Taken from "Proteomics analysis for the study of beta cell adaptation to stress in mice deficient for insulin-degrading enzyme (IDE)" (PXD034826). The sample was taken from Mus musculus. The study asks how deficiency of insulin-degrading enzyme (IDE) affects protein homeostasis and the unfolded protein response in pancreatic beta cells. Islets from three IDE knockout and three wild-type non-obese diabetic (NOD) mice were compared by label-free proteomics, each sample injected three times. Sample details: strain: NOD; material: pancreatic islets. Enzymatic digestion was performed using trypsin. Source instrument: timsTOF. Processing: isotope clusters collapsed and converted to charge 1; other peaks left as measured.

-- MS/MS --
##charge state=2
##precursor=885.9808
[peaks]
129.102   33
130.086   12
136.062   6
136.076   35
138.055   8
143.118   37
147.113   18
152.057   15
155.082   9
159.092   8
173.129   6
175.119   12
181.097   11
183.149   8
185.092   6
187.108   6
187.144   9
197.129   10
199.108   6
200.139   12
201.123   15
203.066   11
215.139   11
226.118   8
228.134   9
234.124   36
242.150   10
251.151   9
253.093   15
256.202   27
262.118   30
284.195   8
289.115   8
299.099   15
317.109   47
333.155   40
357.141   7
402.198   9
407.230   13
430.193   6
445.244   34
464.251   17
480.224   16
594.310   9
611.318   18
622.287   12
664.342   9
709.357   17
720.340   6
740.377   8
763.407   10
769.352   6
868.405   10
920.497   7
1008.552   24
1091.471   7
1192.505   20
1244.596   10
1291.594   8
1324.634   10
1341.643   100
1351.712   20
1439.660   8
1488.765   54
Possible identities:
#1 (+57.02)-LLHDQVGVIQFGPYK (30%)
#2 LLH(+57.02)DQVGVIQFGPYK (25%)
#3 LLHD(+57.02)QVGVIQFGPYK (10%)
#4 something unlisted (35%)
These differ only in where the modification sits.
Measured neutral mass: 1769.947 Da
Peak labels (best match): y1 at 147.11; y3 at 407.23; y4 at 464.25; y5 at 611.32; y9 at 1008.55; b2 at 284.20; b5 at 664.34; b6 at 763.41; y1-H2O at 129.10; y1-NH3 at 130.09; a1 at 143.12; a2 at 256.20; QFG internal at 333.16; HDQV internal at 480.22; imm Y at 136.08